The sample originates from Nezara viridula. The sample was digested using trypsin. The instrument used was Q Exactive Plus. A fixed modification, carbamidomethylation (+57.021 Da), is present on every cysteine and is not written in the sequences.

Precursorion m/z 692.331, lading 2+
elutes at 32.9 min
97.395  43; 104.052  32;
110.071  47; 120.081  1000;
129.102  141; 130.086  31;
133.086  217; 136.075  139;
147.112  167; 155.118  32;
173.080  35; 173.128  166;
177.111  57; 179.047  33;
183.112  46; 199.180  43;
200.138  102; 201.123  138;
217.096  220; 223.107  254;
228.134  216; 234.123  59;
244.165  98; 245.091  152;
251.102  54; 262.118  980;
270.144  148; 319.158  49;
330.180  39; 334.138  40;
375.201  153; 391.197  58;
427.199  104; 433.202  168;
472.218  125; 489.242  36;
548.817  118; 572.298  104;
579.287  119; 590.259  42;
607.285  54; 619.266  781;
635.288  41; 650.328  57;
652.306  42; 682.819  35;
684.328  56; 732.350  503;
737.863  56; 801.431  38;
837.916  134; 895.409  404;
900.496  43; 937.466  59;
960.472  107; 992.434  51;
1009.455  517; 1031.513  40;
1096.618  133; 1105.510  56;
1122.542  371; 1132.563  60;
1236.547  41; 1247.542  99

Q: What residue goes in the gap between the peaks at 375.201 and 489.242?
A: Gap: 114.041 | Match: asparagine (N) | Residue mass: 114.043

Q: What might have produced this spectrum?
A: FNLNYIGENGDK, confident

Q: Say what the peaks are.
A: imm(F) 120.081, b2 262.118, y6 619.266, y9 1009.455, y7 732.350, y8 895.409, internal NL 228.134, y4 433.202, y1 147.112, b3 375.201, b2-NH3 245.091, y1-H2O 129.102, imm(Y) 136.075, b4-NH3 472.218, internal NL-CO 200.138, a2 234.123, internal LNY 391.197, y9-NH3 992.434, y3 319.158, b5 652.306, b4 489.242, y1-NH3 130.086

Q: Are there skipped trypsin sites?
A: Zero missed sites.

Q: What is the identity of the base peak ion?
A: The signal at m/z 120.081 corresponds to imm(F), namely the immonium ion of phenylalanine.

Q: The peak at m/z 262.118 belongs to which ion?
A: m/z 262.118: b2, the first 2 residues (FN), charge 1+.